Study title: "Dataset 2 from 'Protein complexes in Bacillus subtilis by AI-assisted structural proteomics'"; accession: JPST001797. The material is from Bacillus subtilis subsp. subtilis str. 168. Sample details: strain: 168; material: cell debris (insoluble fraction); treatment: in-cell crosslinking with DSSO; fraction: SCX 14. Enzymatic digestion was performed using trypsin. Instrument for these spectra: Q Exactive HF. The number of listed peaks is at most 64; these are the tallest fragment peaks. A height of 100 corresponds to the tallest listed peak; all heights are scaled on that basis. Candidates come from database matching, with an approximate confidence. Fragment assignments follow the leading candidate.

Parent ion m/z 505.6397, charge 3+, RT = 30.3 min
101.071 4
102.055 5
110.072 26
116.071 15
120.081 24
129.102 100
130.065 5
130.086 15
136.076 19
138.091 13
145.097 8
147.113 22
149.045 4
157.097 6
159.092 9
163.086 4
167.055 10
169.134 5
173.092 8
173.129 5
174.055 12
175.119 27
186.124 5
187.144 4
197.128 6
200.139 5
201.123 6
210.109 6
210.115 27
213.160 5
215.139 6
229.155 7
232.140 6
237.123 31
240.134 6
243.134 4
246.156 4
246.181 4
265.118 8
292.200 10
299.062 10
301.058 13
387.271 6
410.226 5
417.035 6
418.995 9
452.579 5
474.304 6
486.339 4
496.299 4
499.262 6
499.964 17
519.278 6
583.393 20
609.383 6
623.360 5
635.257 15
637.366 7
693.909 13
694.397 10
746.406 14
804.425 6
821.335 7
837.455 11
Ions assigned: 175.12 = y1 +R | 387.27 = y3 +LV | 486.34 = y4 +V | 583.39 = y5 +P | 292.20 = y5^2 | 637.37 = y11^2 | 693.91 = y12^2 +L | 804.43 = b7 | 499.96 = p-NH3^3 | 102.06 = E immonium | 120.08 = F immonium
Shortlist:
- KLANTFEKPVLVR - 0.99
Mods: none; Precursor mass error: -0.5 ppm; Matched intensity: 20%; Protein: Oligopeptide transport ATP-binding protein OppD (oppD, P24136); Neutral mass: 1513.897 Da